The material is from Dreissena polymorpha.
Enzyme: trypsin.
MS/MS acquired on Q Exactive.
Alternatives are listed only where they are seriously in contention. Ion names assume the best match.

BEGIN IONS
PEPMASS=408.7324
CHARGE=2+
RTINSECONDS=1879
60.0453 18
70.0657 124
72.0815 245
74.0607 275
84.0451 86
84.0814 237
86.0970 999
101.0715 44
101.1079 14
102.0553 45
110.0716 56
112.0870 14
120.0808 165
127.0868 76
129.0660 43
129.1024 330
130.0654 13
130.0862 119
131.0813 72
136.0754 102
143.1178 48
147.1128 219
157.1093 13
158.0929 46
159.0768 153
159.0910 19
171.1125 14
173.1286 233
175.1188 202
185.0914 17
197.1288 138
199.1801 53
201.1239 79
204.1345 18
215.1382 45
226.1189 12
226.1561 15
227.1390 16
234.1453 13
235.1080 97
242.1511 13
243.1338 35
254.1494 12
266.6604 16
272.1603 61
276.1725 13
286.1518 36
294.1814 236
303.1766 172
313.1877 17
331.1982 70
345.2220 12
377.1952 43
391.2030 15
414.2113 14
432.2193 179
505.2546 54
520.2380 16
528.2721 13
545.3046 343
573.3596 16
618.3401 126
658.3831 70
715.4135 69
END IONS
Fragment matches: a1 74.0607, Imm-E-H2O 84.0451, Imm-L/I 86.0970, Imm-Q 101.0715, Imm-E 102.0553, Imm-R-NH3 112.0870, a2 131.0813, GL-CO internal 143.1178, y1-H2O 157.1093, y1-NH3 158.0929, b2 159.0768, GL internal 171.1125, y1 175.1188, LE-CO internal 215.1382, LE internal 243.1338, b3-H2O 254.1494, b3 272.1603, y2-NH3 286.1518, y2 303.1766, y3-H2O 414.2113, y3 432.2193, y4-NH3 528.2721, y4 545.3046, y5 658.3831, y6 715.4135
Rank 1: TGLLEQR, probability 99%
PTMs: none
Precursor mass error: +0.2 ppm
Intensity explained: 50%
Bond coverage: 6 of 6
Order not shown by the fragments: none